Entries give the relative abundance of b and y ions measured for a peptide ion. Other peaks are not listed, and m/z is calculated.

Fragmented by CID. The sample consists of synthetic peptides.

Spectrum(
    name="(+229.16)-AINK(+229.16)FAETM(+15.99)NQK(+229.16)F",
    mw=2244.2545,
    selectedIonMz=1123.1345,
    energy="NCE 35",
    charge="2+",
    peaks=[(414.2914, 1163, "b2"), (523.3442, 4651, "y2"), (528.3343, 1163, "b3"), (651.4027, 1628, "y3"), (667.3976, 233, "b8 2+"), (765.4457, 3257, "y4"), (797.9368, 233, "b10 2+"), (859.4710, 1163, "y10 2+"), (861.9661, 465, "b11 2+"), (885.5922, 5581, "b4"), (912.4811, 1163, "y5"), (916.4925, 1860, "y11 2+"), (973.0345, 1860, "y12 2+"), (1013.5287, 10000, "y6"), (1032.6606, 7905, "b5"), (1040.5951, 5117, "b12 2+"), (1103.6978, 5347, "b6"), (1142.5713, 1163, "y7"), (1213.6084, 2094, "y8"), (1232.7404, 10000, "b7"), (1333.7880, 3022, "b8"), (1360.6769, 2094, "y9"), (1480.8234, 465, "b9"), (1594.8663, 698, "b10"), (1717.9347, 465, "y10"), (1722.9249, 930, "b11"), (1831.9777, 698, "y11"), (1945.0618, 233, "y12")]
)

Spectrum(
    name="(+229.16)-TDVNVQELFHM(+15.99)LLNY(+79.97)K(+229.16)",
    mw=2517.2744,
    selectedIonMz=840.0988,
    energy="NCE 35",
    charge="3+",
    peaks=[(310.1563, 200, "y2 2+"), (331.2179, 300, "b1"), (367.1778, 300, "y3 2+"), (376.2757, 4900, "y1"), (423.7198, 400, "y4 2+"), (446.2448, 1899, "b2"), (480.2619, 200, "y5 2+"), (545.3132, 1300, "b3"), (553.7795, 400, "y6 2+"), (619.3054, 3201, "y2"), (622.3090, 2900, "y7 2+"), (659.3562, 2200, "b4"), (695.8432, 2600, "y8 2+"), (706.8722, 8599, "b10 2+"), (733.3483, 6602, "y3"), (752.3853, 5098, "y9 2+"), (758.4246, 3000, "b5"), (780.3899, 10000, "b11 2+"), (816.9066, 1500, "y10 2+"), (846.4324, 4199, "y4"), (880.9359, 700, "y11 2+"), (886.4832, 2300, "b6"), (893.4740, 4099, "b13 2+"), (930.4700, 500, "y12 2+"), (950.4954, 2600, "b14 2+"), (959.5165, 5801, "y5"), (987.4915, 700, "y13 2+"), (1015.5258, 3401, "b7"), (1037.0258, 1200, "y14 2+"), (1072.0103, 1300, "b15 2+"), (1094.5392, 1200, "y15 2+"), (1106.5519, 2000, "y6"), (1128.6099, 3201, "b8"), (1243.6107, 500, "y7"), (1275.6782, 4700, "b9"), (1390.6792, 300, "y8"), (1412.7372, 400, "b10"), (1503.7632, 300, "y9")]
)

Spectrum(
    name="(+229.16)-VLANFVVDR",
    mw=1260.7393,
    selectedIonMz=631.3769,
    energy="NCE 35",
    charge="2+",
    peaks=[(290.1459, 300, "y2"), (329.2386, 4399, "b1"), (389.2143, 300, "y3"), (442.3227, 3201, "b2"), (488.2827, 500, "y4"), (513.3598, 2400, "b3"), (627.4027, 300, "b4"), (749.3940, 1600, "y6"), (774.4711, 4500, "b5"), (820.4312, 3401, "y7"), (873.5396, 5000, "b6"), (933.5153, 7798, "y8"), (972.6080, 2400, "b7"), (1087.6349, 10000, "b8")]
)

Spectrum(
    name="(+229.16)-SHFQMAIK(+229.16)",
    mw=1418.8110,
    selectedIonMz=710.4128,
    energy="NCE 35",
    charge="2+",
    peaks=[(317.2022, 2400, "b1"), (346.2224, 200, "y4 2+"), (365.1977, 400, "b4 2+"), (376.2757, 10000, "y1"), (430.7180, 400, "b5 2+"), (454.2611, 4099, "b2"), (466.2365, 500, "b6 2+"), (489.3598, 4700, "y2"), (522.7786, 200, "b7 2+"), (552.3153, 2200, "y7 2+"), (560.3969, 5801, "y3"), (601.3296, 4600, "b3"), (691.4374, 7202, "y4"), (729.3881, 4299, "b4"), (819.4960, 6099, "y5"), (860.4286, 4299, "b5"), (931.4658, 5898, "b6"), (966.5644, 6401, "y6"), (1044.5498, 5898, "b7"), (1103.6233, 3101, "y7")]
)

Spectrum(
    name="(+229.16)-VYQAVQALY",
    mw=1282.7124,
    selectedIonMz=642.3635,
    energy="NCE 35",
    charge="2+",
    peaks=[(295.1652, 909, "y2"), (329.2386, 10000, "b1"), (494.2609, 2728, "y4"), (790.4661, 3638, "b5"), (918.5247, 1819, "b6"), (955.4883, 7275, "y8"), (989.5618, 5455, "b7"), (1102.6458, 909, "b8")]
)

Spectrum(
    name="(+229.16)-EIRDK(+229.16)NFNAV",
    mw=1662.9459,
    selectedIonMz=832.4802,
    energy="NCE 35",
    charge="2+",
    peaks=[(359.2128, 1100, "b1"), (472.2969, 400, "b2"), (550.8450, 400, "b5 2+"), (607.8665, 1600, "b6 2+"), (628.3979, 1100, "b3"), (653.3774, 10000, "y9 2+"), (681.4007, 1300, "b7 2+"), (738.4222, 5000, "b8 2+"), (743.4249, 8701, "b4"), (773.9407, 7100, "b9 2+"), (921.5355, 7402, "y6"), (1036.5625, 1100, "y7"), (1100.6829, 100, "b5"), (1192.6636, 200, "y8"), (1214.7257, 100, "b6"), (1305.7477, 500, "y9"), (1361.7942, 100, "b7")]
)

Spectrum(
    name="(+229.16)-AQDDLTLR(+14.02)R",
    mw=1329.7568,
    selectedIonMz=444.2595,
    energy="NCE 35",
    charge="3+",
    peaks=[(175.1190, 800, "y1"), (229.6635, 100, "y3 2+"), (280.1874, 400, "y4 2+"), (301.2073, 200, "b1"), (336.7294, 10000, "y5 2+"), (345.2357, 100, "y2"), (394.2429, 4500, "y6 2+"), (429.2659, 900, "b2"), (458.3198, 200, "y3"), (515.7856, 100, "y8 2+"), (544.2928, 3201, "b3"), (559.3674, 200, "y4"), (578.8298, 1700, "b8 2+"), (659.3198, 5601, "b4"), (772.4039, 300, "b5"), (873.4515, 200, "b6"), (986.5356, 100, "b7")]
)

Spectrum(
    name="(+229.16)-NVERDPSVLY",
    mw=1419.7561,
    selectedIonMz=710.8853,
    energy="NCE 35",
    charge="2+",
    peaks=[(295.1652, 400, "y2"), (344.2131, 600, "b1"), (422.2297, 3401, "b5 2+"), (443.2816, 500, "b2"), (470.7561, 100, "b6 2+"), (514.2722, 1100, "b7 2+"), (539.2824, 100, "y9 2+"), (563.8063, 4399, "b8 2+"), (572.3242, 1100, "b3"), (578.3184, 1801, "y5"), (620.3484, 10000, "b9 2+"), (693.3454, 800, "y6"), (728.4252, 200, "b4"), (843.4522, 4399, "b5"), (849.4465, 600, "y7"), (978.4891, 500, "y8"), (1027.5370, 200, "b7"), (1077.5575, 500, "y9"), (1126.6053, 800, "b8"), (1239.6895, 200, "b9")]
)

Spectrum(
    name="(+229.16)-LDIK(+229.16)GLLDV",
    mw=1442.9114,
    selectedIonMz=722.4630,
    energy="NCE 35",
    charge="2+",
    peaks=[(343.2543, 200, "b1"), (458.2812, 1300, "b2"), (459.2813, 300, "y4"), (464.8152, 600, "b4 2+"), (493.3260, 400, "b5 2+"), (549.8680, 1700, "b6 2+"), (551.3395, 100, "y8 2+"), (571.3653, 200, "b3"), (606.4100, 2200, "b7 2+"), (663.9235, 10000, "b8 2+"), (873.5607, 300, "y6"), (986.6448, 1000, "y7"), (1101.6716, 300, "y8")]
)

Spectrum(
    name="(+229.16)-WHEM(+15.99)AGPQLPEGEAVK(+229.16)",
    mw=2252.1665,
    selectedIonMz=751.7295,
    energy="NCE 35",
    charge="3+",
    peaks=[(376.2757, 1600, "y1"), (416.2495, 200, "b1"), (450.7154, 200, "b5 2+"), (475.3441, 1300, "y2"), (479.2261, 400, "b6 2+"), (479.7740, 3501, "y7 2+"), (527.7525, 100, "b7 2+"), (536.3160, 1100, "y8 2+"), (546.3813, 1600, "y3"), (553.3084, 200, "b2"), (591.7818, 7202, "b8 2+"), (648.8717, 10000, "y10 2+"), (675.4238, 500, "y4"), (677.3824, 400, "y11 2+"), (682.3510, 200, "b3"), (712.9009, 300, "y12 2+"), (732.4453, 2100, "y5"), (789.8823, 400, "b12 2+"), (829.3864, 300, "b4"), (854.4036, 900, "b13 2+"), (861.4879, 400, "y6"), (889.9221, 200, "b14 2+"), (900.4235, 300, "b5"), (939.4563, 700, "b15 2+"), (957.4450, 800, "b6"), (958.5406, 7798, "y7"), (1071.6248, 500, "y8"), (1182.5564, 200, "b8"), (1295.6404, 600, "b9"), (1296.7361, 1300, "y10")]
)